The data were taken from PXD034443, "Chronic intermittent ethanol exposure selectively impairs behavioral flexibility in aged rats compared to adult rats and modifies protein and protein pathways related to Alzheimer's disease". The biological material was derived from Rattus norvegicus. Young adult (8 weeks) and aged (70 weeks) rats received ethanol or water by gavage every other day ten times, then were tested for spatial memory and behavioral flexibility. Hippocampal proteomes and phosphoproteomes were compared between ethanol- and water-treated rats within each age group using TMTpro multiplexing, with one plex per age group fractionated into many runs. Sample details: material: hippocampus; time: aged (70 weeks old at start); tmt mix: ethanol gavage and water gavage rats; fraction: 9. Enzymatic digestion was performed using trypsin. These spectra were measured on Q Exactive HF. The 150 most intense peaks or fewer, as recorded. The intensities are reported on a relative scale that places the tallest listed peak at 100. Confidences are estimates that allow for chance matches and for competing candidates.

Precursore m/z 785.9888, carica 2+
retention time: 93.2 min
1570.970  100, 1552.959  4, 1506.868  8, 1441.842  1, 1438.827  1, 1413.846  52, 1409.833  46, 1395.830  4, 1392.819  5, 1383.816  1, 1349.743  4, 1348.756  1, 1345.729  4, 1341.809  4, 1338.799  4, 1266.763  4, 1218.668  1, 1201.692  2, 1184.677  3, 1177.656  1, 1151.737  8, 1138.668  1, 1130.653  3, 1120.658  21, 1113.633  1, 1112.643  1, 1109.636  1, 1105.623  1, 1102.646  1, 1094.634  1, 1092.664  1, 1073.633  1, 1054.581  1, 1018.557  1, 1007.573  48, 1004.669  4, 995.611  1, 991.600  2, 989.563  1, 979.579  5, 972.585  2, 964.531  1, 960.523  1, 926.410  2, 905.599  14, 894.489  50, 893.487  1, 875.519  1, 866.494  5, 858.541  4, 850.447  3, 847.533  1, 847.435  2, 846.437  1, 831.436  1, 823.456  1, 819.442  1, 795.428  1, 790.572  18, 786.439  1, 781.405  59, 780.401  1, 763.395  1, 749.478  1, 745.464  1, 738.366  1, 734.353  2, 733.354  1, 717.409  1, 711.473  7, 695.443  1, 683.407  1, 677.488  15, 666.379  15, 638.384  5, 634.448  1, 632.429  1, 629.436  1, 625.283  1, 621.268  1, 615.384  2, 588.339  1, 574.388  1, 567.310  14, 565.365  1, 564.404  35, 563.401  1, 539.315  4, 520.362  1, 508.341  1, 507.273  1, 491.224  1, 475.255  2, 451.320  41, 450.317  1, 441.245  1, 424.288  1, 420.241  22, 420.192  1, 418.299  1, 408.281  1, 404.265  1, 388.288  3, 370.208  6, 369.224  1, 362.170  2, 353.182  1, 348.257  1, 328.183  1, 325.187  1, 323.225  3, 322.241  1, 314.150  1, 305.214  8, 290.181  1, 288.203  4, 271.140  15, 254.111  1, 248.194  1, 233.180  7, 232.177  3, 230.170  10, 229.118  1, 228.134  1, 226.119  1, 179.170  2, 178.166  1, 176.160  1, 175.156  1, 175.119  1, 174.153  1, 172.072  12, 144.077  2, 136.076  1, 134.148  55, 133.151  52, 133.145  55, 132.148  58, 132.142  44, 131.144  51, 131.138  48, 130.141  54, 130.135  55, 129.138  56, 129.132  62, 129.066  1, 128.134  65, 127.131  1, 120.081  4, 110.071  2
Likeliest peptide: [+304.2071]-DFVDLIIK[+304.2071]
Confidence in the match: 99%
Calculated monoisotopic mass: 1569.9627 Da | Share of listed intensity explained: 79% | Cleavages seen: 7 of 7 | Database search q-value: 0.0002 | From protein: Protein phosphatase 6, regulatory subunit 3 (Ppp6r3, A0ABK0LZ23) | Residues: 148-155 | Stretches of unproven order: none
Fragment annotation: 120.081 [immonium F], 127.131 [tag reporter], 128.134 [tag reporter], 129.132 [tag reporter], 129.138 [tag reporter], 130.135 [tag reporter], 130.141 [tag reporter], 131.138 [tag reporter], 131.144 [tag reporter], 132.142 [tag reporter], 132.148 [tag reporter], 133.145 [tag reporter], 133.151 [tag reporter], 134.148 [tag reporter], 229.118 [DL internal], 305.214 [tag ion], 362.170 [FVD internal], 420.241 [b1], 451.320 [y1], 475.255 [FVDL internal], 539.315 [a2], 564.404 [y2], 567.310 [b2], 638.384 [a3], 666.379 [b3], 677.488 [y3], 763.395 [b4-H2O], 781.405 [b4], 790.572 [y4], 866.494 [a5], 894.489 [b5], 905.599 [y5], 979.579 [a6], 989.563 [b6-H2O], 1004.669 [y6], 1007.573 [b6], 1092.664 [a7], 1102.646 [b7-H2O], 1120.658 [b7], 1151.737 [y7], 1570.970 [precursor]